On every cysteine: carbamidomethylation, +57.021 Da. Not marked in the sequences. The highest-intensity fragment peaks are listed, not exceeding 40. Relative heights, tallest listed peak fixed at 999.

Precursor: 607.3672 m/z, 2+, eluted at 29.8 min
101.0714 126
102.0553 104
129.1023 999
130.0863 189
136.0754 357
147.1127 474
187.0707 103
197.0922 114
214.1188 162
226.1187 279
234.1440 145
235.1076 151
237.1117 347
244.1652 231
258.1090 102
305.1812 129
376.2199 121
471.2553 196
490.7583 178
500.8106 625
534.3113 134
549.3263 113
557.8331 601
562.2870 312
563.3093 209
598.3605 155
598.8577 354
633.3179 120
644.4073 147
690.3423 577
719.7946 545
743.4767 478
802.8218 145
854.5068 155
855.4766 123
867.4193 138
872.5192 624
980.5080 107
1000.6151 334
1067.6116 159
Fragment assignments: 147.11 y1 | 644.41 y5 | 743.48 y6 | 872.52 y7 | 1000.62 y8 | 500.81 y8^2+ | 557.83 y9^2+ | 214.12 b2 | 471.26 b4 | 1067.61 b9 | 534.31 b9^2+ | 129.10 y1-18 | 130.09 y1-17 | 854.51 y7-18 | 197.09 b2-17 | 598.36 parent-18^2+ | 598.86 parent-17^2+ | 102.06 Imm-E
Best candidate: VNKEVERVLK (prob. 99%)
Mods: none | Formula: C53H96N16O16 | Calculated mass: 1212.7190 Da | Error: +0.7 ppm | Cleavages seen: 6 of 9 | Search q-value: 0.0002 | Protein match: Glutamine amidotransferase-like class 1 domain-containing protein 3, mitochondrial (GATD3, P0DPI2) | Location: 155-164 | Taxon: Homo sapiens | Precursor neutral mass: 1212.720 Da

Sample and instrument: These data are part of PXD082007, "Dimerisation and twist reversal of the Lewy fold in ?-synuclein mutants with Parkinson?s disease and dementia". The biological source of the sample is Homo sapiens. Conditions of this sample: material: brain; extract: sarkosyl-insoluble fraction; method: label-free LC-MS/MS, Q Exactive Plus. For digestion, trypsin was used. Precursors were fragmented using HCD.